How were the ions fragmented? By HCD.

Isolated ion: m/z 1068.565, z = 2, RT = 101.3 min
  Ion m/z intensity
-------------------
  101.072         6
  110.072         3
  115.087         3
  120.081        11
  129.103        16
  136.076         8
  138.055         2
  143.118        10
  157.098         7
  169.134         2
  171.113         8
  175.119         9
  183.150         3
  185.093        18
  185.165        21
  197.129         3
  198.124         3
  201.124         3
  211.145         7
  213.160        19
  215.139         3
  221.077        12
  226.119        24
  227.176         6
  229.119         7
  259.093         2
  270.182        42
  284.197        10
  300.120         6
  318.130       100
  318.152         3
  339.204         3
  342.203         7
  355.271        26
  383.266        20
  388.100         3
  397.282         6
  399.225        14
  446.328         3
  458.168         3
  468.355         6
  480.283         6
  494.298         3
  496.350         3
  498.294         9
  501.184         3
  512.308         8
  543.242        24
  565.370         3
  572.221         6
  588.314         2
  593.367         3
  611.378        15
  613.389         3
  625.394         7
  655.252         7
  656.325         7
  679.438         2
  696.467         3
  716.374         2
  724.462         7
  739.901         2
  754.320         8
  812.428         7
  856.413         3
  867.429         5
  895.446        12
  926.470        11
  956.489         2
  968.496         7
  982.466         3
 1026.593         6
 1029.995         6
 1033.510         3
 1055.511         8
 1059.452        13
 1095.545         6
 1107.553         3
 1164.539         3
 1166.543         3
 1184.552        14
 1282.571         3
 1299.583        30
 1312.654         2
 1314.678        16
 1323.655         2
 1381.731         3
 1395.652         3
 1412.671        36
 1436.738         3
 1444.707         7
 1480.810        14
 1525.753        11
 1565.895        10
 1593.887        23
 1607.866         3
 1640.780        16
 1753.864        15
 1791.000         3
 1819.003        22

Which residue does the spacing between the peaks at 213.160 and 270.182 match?
The two peaks differ by 57.022; this matches glycine (G), residue mass 57.021.

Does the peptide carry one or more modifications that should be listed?
The answer is no.

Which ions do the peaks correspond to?
221.077 y2+ +SD
318.130 y3+ +P
543.242 y5+ +PQ
656.325 y6+ +L
812.428 y7+ +R
926.470 y8+ +N
1055.511 y9+ +E
1184.552 y10+ +E
1299.583 y11+ +D
1412.671 y12+ +L
1525.753 y13+ +I
1640.780 y14+ +D
1753.864 y15+ +L
213.160 b2+ +LV
270.182 b3+ +G
383.266 b4+ +I
496.350 b5+ +L
611.378 b6+ +D
724.462 b7+ +I
1480.810 b13+
1593.887 b14+ +L
1819.003 b16+ +PQ
300.120 y3-H2O+
1166.543 y10-H2O+
1395.652 y12-NH3+
593.367 b6-H2O+
185.165 a2+
355.271 a4+
468.355 a5+
696.467 a7+
1565.895 a14+
1791.000 a16+
129.103 internal VG-CO
143.118 internal GI-CO
157.098 internal VG
171.113 internal GI
183.150 internal LP-CO
185.093 internal PS
198.124 internal PQ-CO
201.124 internal LD-CO
211.145 internal LP
226.119 internal PQ
227.176 internal IL
229.119 internal LD
259.093 internal EE
284.197 internal GIL
339.204 internal LPQ
342.203 internal ILD
399.225 internal GILD
101.072 Q immonium

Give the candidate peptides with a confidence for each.
LVGILDILDEENRLPQPSD [0.99]

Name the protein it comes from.
Unconventional myosin-VI (MYO6, Q9UM54), residues 522 to 540.

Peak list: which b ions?
b2, b3, b4, b5, b6, b7, b13, b14 and b16.

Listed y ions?
y2, y3, y5, y6, y7, y8, y9, y10, y11, y12, y13, y14 and y15.